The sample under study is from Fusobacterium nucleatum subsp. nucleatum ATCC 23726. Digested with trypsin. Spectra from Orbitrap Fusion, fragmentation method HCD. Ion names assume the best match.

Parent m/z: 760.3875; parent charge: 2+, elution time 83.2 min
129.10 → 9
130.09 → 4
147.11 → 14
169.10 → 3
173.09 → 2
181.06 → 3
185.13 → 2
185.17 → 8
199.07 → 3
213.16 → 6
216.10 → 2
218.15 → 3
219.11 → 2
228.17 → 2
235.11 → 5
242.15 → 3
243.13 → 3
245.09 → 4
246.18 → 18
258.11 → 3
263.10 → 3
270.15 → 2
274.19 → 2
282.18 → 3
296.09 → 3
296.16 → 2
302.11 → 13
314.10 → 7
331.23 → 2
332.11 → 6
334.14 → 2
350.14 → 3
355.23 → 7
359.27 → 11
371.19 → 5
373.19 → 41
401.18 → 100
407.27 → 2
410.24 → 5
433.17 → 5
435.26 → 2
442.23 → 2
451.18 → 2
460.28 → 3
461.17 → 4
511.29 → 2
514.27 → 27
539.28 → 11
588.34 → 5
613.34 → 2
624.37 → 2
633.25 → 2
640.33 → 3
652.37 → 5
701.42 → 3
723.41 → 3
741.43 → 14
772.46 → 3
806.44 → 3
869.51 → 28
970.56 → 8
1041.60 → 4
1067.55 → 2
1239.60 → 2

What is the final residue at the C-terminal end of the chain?
Residue: lysine (K).

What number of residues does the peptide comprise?
A total of 14 residues.

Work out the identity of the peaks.
129.10 y1-H2O, 130.09 y1-NH3, 147.11 y1, 199.07 b2-H2O, 218.15 y2, 270.15 int(ATP), 282.18 int(PAI), 314.10 b3-H2O, 331.23 y3, 332.11 b3, 334.14 int(DFA), 350.14 int(SDF), 371.19 int(IQE), 410.24 int(PAIQ), 435.26 y8++, 442.23 int(AIQE), 460.28 y4, 461.17 b4-H2O, 539.28 int(PAIQE), 588.34 y5, 633.25 b6-H2O, 652.37 int(PAIQEI), 701.42 y6, 772.46 y7, 869.51 y8, 970.56 y9, 1041.60 y10

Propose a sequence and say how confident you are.
  ESDFATPAIQEIAK | 99%

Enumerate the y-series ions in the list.
y1, y2, y3, y4, y5, y6, y7, y8, y9 and y10.